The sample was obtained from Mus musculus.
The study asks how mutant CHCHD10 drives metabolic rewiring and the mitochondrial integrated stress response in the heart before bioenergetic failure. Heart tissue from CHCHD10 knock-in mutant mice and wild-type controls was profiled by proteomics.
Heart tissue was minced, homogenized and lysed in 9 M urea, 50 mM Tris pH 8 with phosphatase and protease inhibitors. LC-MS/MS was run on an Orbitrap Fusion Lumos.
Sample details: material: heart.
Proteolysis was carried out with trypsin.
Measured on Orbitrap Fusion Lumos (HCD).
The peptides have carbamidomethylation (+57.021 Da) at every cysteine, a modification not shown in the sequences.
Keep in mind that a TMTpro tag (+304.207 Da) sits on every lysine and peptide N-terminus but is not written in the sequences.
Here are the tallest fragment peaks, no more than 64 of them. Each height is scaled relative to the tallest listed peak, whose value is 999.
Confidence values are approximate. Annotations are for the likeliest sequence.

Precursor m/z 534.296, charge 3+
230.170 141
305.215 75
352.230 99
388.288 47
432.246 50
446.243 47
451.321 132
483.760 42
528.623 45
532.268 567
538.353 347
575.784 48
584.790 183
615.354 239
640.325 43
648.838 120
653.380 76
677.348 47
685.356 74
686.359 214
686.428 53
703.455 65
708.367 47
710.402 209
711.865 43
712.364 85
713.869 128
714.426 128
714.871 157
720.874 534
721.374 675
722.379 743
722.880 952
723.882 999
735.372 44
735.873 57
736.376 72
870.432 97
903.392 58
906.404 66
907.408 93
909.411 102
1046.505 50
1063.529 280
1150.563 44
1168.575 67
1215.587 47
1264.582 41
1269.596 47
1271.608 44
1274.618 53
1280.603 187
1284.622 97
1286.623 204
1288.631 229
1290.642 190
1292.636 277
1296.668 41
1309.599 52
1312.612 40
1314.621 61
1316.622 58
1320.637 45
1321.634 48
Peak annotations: 451.321 [y1]; 538.353 [y2]; 653.380 [y3]; 710.402 [y4]; 870.432 [y5]; 446.243 [b5^2]; 1063.529 [b7]; 532.268 [b7^2]; 1150.563 [b8]; 575.784 [b8^2]; 615.354 [b3-NH3]; 714.426 [b4-NH3]; 1046.505 [b7-NH3]; 528.623 [precursor-NH3^3]; 305.215 [tag ion]
Putative peptide: RGNVCGDSK (0.99)
Modified residues: only the fixed ones
Theoretical neutral mass: 1599.8648 Da
Share of listed intensity explained: 23%
Protein match: Elongation factor 1-alpha 2 (Eef1a2, P62631)
Precursor neutral mass: 1599.866 Da